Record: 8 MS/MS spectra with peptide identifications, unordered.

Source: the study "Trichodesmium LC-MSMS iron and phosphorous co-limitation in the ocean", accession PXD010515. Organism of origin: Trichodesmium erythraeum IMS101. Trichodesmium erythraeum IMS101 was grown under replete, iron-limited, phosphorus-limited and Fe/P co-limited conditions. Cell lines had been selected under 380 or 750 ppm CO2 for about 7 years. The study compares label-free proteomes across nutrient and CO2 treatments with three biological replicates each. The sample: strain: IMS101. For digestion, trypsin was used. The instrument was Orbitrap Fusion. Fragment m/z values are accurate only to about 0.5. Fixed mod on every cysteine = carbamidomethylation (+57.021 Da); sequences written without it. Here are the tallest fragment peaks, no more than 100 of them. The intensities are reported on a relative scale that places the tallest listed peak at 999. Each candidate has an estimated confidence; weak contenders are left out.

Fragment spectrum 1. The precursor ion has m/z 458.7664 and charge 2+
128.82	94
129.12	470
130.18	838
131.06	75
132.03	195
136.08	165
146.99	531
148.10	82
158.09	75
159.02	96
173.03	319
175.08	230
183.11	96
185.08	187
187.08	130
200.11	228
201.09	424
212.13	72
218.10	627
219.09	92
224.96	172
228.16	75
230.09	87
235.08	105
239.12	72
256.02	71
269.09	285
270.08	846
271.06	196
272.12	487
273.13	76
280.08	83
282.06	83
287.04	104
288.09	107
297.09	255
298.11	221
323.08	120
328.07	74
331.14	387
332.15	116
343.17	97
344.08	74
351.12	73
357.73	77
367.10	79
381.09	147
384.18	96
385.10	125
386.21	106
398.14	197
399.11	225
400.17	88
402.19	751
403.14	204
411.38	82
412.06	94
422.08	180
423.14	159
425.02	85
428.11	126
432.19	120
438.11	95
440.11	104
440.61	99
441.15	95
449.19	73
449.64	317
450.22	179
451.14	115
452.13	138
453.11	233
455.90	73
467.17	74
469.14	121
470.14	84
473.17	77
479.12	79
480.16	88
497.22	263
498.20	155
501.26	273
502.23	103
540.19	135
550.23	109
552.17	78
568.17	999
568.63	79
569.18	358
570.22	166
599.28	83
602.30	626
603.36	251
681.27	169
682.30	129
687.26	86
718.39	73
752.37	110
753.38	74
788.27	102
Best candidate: QWTVALAK [0.99]
Observed mass: 915.518 Da | Residues whose order the peaks leave open: Q1-W2
Ion assignments: y1-18 = 129.12 | y1 = 146.99 | immonium W = 159.02 | y2-18 = 200.11 | y2 = 218.10 | a2 = 287.04 | b2-18 = 297.09 | y3 = 331.14 | b3-18 = 398.14 | b3-17 = 399.11 | y4 = 402.19 | y4 13C = 403.14 | prec-18(2+) = 449.64 | b4-18 = 497.22 | y5 = 501.26 | y5 13C = 502.23 | b5-18 = 568.17 | y6 = 602.30 | y6 13C = 603.36 | b6-18 = 681.27 | b7-18 = 752.37

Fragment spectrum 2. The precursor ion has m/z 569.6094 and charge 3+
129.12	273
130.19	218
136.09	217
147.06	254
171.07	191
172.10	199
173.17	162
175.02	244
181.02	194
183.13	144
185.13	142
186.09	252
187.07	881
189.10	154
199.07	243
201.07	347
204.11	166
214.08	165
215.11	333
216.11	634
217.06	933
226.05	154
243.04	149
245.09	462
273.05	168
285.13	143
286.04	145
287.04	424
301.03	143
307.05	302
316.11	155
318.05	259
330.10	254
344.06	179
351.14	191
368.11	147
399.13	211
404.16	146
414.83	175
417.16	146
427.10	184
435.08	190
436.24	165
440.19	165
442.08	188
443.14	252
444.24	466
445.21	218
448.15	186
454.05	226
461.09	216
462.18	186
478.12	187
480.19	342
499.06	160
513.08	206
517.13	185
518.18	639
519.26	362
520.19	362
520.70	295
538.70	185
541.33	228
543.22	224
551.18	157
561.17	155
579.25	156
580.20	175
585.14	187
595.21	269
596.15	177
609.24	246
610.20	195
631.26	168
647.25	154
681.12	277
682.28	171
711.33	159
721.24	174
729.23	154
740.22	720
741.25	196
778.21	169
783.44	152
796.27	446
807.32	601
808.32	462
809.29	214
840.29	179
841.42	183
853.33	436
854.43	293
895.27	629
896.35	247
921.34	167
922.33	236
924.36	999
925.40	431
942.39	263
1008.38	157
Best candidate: DVDISTDENSITVNGK [0.99]
Observed mass: 1705.806 Da | Residues whose order the peaks leave open: S5-I11
Ion assignments: y1-18 = 129.12 | y1 = 147.06 | a2 = 187.07 | y2 = 204.11 | b2 = 215.11 | y3 = 318.05 | b3 = 330.10 | y4 = 417.16 | b4 = 443.14 | y5 = 518.18 | b10(2+) or y10(2+) = 538.70 | b6 or y6 = 631.26 | y15(2+) = 796.27

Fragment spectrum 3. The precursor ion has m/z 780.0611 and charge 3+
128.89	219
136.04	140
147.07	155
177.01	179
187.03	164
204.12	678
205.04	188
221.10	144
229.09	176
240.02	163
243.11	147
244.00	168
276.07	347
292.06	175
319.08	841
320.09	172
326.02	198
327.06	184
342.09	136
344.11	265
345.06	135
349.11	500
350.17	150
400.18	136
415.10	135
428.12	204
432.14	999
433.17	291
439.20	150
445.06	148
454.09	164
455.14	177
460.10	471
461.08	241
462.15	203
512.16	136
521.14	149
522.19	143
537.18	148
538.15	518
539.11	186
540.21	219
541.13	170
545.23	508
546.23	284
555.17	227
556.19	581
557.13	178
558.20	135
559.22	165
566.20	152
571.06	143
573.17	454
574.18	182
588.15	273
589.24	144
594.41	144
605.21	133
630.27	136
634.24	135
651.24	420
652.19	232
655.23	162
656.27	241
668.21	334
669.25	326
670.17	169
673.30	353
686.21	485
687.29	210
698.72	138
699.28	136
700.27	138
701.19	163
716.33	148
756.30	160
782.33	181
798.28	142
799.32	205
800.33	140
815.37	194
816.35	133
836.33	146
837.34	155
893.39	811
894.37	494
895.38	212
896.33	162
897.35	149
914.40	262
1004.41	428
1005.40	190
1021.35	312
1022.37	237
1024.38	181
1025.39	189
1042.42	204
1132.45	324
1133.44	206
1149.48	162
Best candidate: QTNQTLIDAGFQQGYQIIDGK [0.99]
Observed mass: 2337.161 Da | Residues whose order the peaks leave open: Q1-N3, Q4-T5, A9-G10
Ion assignments: immonium Y = 136.04 | y1 = 147.07 | y2-17 = 187.03 | y2 = 204.12 | y3 = 319.08 | b3-18 = 326.02 | b3 = 344.11 | y4-17 = 415.10 | y4 = 432.14 | y4 13C = 433.17 | b4-18 = 454.09 | b4-17 = 455.14 | y5 = 545.23 | b5-18 = 555.17 | b5-17 = 556.19 | b5-17 13C = 557.13 | b5 = 573.17 | b5 13C = 574.18 | y6-17 = 656.27 | b6-18 or y12-18(2+) = 668.21 | y6 = 673.30 | b6 = 686.21 | b6 13C = 687.29 | b7-17 = 782.33 | b7 = 799.32 | y7 = 836.33 | y8 = 893.39 | y8 13C = 894.37 | b8 = 914.40 | y9-17 = 1004.41 | y9-17 13C = 1005.40 | y9 = 1021.35 | y9 13C = 1022.37 | b10-18 = 1024.38 | b10 = 1042.42 | y10 = 1149.48

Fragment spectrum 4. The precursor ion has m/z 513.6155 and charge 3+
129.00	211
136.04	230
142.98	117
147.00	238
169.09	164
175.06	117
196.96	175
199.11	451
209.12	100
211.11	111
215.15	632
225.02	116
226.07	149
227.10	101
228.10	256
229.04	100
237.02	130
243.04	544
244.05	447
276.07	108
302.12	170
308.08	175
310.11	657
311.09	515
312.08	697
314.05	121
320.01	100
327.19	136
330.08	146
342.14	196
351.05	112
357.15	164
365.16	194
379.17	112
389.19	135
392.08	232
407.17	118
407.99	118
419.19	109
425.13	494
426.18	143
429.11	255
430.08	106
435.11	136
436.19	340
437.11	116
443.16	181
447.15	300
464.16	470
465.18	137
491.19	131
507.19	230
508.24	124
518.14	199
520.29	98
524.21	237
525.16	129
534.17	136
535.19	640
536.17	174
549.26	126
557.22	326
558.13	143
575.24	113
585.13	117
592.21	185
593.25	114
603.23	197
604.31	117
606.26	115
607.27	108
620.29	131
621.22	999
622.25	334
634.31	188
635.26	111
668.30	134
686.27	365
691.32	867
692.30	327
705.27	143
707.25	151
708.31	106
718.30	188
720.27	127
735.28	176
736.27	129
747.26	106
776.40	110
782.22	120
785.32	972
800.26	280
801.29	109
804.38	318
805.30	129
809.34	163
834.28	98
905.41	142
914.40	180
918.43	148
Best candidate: VQVHAVGLNPVDYK [0.99]
Observed mass: 1537.825 Da | Residues whose order the peaks leave open: none
Ion assignments: y1-18 = 129.00 | immonium Y = 136.04 | y1 = 147.00 | b2 = 228.10 | y2 = 310.11 | b3 = 327.19 | y3-18 = 407.17 | y3 = 425.13 | y3 13C = 426.18 | b4-17 = 447.15 | b4 = 464.16 | b4 13C = 465.18 | y4-17 or a5 = 507.19 | y4 = 524.21 | b5 = 535.19 | b5 13C = 536.17 | y5-18 = 603.23 | y5 = 621.22 | y5 13C = 622.25 | b6 = 634.31 | b7 = 691.32 | b7 13C = 692.30 | y6-17 = 718.30 | y13(2+) = 720.27 | y6 = 735.28 | b8 = 804.38 | b8 13C = 805.30 | y8 = 905.41 | b9 = 918.43

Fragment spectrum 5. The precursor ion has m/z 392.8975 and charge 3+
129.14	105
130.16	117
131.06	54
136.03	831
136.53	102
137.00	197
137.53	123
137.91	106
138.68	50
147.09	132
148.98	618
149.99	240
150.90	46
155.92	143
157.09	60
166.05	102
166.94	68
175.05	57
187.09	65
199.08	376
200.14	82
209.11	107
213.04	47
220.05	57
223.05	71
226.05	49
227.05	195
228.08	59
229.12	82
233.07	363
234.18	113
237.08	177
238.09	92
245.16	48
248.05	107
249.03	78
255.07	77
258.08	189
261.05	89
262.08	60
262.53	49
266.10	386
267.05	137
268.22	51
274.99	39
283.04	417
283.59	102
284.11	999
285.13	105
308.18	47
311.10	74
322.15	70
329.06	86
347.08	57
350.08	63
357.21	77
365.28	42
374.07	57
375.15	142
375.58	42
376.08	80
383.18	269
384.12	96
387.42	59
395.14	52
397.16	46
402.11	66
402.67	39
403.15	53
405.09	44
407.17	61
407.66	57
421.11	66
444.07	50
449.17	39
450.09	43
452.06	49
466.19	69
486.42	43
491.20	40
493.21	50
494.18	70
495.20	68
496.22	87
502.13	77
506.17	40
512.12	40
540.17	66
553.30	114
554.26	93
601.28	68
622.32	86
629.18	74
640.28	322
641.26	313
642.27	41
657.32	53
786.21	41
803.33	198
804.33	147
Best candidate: ILFYSGIVHK [0.99]
Observed mass: 1175.671 Da | Residues whose order the peaks leave open: none
Ion assignments: immonium Y = 136.03 | y1 = 147.09 | a2 = 199.08 | b2-18 = 209.11 | b2 = 227.05 | y2-18 = 266.10 | y2 = 284.11 | y3 = 383.18 | y3 13C = 384.12 | y4 = 496.22 | y5 = 553.30 | y6-18 = 622.32 | y6 = 640.28 | y7 = 803.33

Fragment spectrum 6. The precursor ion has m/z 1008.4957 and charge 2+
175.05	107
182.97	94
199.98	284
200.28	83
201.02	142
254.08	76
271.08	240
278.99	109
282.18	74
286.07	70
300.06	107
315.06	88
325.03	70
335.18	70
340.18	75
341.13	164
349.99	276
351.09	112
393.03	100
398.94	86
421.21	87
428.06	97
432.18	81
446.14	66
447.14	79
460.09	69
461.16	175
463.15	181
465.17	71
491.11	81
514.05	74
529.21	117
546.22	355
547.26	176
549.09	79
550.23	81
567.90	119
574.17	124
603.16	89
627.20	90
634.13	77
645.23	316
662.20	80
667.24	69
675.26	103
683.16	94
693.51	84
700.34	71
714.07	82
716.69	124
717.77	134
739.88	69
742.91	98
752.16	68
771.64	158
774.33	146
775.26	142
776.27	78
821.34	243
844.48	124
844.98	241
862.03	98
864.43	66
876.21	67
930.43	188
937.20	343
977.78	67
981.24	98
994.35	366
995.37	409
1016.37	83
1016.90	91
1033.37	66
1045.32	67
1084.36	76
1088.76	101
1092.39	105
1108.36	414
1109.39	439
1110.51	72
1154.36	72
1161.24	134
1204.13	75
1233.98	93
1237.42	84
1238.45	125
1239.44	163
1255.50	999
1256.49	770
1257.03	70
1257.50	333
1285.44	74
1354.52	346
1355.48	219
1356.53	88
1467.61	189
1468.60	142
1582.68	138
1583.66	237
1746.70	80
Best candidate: AQAYDLVFNGYEVGGGSLR [0.99]
Observed mass: 2014.977 Da | Residues whose order the peaks leave open: A1-Q2, A3-Y4, G16-L18
Ion assignments: y1 = 175.05 | b2-17 = 182.97 | b2 = 199.98 | b3-17 = 254.08 | b3 or y2-17 = 271.08 | y4 = 432.18 | y9-18(2+) = 460.09 | y6-17 = 529.21 | y6 = 546.22 | b5 = 549.09 | y7-18 = 627.20 | a6 = 634.13 | y7 = 645.23 | b6 = 662.20 | y8 = 774.33 | y16-18(2+) = 864.43 | y9 = 937.20 | y10 = 994.35 | y11 = 1108.36 | y12-17 = 1238.45 | y12 = 1255.50 | y12 13C = 1256.49 | y13 = 1354.52 | y13 13C = 1355.48 | y14 = 1467.61 | y14 13C = 1468.60 | y15 = 1582.68

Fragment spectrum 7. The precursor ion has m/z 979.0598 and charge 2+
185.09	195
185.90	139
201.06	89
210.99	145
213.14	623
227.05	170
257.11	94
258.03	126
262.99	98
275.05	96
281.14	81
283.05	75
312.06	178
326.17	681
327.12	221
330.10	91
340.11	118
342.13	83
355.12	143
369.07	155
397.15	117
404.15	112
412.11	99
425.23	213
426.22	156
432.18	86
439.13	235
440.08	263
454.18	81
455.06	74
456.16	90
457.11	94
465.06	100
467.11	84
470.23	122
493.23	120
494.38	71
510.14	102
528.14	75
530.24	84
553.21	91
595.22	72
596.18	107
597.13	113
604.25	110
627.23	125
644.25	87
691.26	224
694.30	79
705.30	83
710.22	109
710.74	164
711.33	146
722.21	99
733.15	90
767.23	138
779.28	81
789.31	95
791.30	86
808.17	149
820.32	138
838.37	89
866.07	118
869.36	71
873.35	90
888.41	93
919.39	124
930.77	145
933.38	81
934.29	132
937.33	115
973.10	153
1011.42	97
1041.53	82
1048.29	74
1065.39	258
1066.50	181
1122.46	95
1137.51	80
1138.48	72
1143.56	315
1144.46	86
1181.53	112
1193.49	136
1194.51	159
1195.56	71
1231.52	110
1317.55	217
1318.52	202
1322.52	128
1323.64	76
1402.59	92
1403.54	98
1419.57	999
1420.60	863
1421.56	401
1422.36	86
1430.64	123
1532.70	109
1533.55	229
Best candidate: IVLVLPEKQENVYLSGR [0.99]
Observed mass: 1956.105 Da | Residues whose order the peaks leave open: I1-V2, E10-N11, L14-R17
Ion assignments: a2 = 185.09 | b2 = 213.14 | b3 = 326.17 | a4 = 397.15 | b4 = 425.23 | y4 = 432.18 | y5 = 595.22 | y6 = 694.30 | y12(2+) = 710.22 | y7-17 = 791.30 | y8-18 = 919.39 | y8 = 937.33 | y9-17 = 1048.29 | y9 = 1065.39 | y9 13C = 1066.50 | y10 = 1193.49 | y11 = 1322.52 | y11 13C = 1323.64 | y12-17 = 1402.59 | y12-17 13C = 1403.54 | y12 = 1419.57 | y12 13C = 1420.60 | y13 = 1532.70

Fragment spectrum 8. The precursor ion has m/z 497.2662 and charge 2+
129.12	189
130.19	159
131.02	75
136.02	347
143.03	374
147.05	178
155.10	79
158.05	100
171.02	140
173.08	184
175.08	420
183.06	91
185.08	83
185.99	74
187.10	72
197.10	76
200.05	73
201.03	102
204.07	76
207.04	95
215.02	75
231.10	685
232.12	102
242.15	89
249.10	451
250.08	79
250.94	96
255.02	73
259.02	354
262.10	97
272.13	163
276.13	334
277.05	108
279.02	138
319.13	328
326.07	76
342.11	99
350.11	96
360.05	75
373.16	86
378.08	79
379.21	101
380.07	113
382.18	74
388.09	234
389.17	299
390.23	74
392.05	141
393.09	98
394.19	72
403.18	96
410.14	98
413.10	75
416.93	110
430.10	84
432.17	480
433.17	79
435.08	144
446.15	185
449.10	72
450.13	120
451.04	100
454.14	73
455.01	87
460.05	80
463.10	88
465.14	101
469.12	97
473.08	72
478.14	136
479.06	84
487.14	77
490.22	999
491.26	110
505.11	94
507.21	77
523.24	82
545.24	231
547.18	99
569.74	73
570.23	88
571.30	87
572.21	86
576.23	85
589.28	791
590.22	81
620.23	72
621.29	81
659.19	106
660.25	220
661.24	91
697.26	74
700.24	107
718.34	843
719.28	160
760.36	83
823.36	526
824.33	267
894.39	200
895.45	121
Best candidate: VAYDILGDK [0.99]
Observed mass: 992.518 Da | Residues whose order the peaks leave open: none
Ion assignments: immonium Y = 136.02 | a2 = 143.03 | y1 = 147.05 | b2 = 171.02 | y2 = 262.10 | y3 = 319.13 | y4 = 432.17 | y4 13C = 433.17 | b4 = 449.10 | y5 = 545.24 | y6 = 660.25 | y6 13C = 661.24 | y7 = 823.36 | y7 13C = 824.33 | y8 = 894.39 | y8 13C = 895.45